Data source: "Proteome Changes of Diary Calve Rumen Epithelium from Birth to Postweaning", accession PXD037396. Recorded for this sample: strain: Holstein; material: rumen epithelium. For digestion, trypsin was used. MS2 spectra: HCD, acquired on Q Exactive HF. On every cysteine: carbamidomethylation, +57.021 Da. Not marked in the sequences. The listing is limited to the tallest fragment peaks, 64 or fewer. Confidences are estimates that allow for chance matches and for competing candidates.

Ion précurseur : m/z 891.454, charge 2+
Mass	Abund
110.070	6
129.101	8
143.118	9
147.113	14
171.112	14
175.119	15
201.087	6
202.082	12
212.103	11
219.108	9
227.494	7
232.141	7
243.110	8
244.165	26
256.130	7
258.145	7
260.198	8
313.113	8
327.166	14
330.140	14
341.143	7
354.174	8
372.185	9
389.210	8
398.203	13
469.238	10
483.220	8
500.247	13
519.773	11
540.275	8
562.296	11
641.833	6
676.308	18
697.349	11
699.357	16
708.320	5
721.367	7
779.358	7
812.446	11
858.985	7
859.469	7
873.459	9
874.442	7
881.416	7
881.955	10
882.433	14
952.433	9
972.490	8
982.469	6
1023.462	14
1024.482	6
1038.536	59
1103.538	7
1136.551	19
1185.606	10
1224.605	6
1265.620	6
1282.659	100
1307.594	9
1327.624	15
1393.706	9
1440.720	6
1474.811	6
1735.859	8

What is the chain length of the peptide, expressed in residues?
A total of 16 residues.

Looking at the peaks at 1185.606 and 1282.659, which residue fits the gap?
The gap comes to 97.053. The residue that fits is proline (P), residue mass 97.053.

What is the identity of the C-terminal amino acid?
Lysine [K].

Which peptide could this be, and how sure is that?
GISNQPFPELHCAALK
Probability: 0.99
Next best: none found

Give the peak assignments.
1282.66 [y_11], 1038.54 [y_9], 699.36 [y_6], 171.11 [b_2], 330.14 [internal SNQ], 147.11 [y_1], 500.25 [b_5], 202.08 [internal SN], 519.77 [y_9^2+], 562.30 [y_5], 697.35 [y_12-NH3^2+], 812.45 [y_7], 1185.61 [y_10], 372.19 [b_4], 143.12 [a_2], 1393.71 [y_12-NH3], 260.20 [y_2], 483.22 [b_5-NH3], 243.11 [internal NQ], 129.10 [y_1-H2O], 354.17 [b_4-H2O], 258.15 [b_3], 721.37 [internal PFPELH], 110.07 [imm. H], 641.83 [y_11^2+], 1265.62 [y_11-NH3]
Likely co-fragmented peptide: NPEISHMLNNPDIMR [z=2] - 175.12 [y_1], 212.10 [b_2], 341.14 [b_3], 972.49 [y_8], 1103.54 [y_9], 1327.62 [y_11]